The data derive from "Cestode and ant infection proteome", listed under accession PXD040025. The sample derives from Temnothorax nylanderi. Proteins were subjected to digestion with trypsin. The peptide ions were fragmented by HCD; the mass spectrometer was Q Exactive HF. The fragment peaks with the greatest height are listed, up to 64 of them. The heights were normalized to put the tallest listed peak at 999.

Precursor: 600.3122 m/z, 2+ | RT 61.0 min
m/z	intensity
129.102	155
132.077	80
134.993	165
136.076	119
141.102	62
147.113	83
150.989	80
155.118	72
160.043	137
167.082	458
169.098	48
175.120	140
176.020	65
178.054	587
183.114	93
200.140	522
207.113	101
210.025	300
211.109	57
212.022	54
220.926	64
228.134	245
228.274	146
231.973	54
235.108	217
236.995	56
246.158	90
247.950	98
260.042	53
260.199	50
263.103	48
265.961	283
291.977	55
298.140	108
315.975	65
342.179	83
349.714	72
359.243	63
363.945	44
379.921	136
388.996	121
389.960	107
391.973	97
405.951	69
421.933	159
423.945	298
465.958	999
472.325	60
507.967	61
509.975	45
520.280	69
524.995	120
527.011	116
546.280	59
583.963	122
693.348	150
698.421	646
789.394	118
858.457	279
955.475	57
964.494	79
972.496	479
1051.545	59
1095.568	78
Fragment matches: y1 (175.12), a2 (200.14), b2-NH3 (211.11), b2 (228.13), y2 (246.16), b3 (342.18), y6++ (349.71), y3 (359.24), y4 (472.33), y6 (698.42), y7 (858.46), y8-NH3 (955.48), y8 (972.50)
ID: NLNC[Carbamidomethyl]PELIAR
Reliability: confident, 99%
Other candidates: nothing close
Modifications: carbamidomethylation on C4
Molecular formula: C50H86N16O16S
Monoisotopic mass: 1198.6128 Da
Precursor mass error: -2.5 ppm
Residues whose order the peaks leave open: N1-L2, P5-E6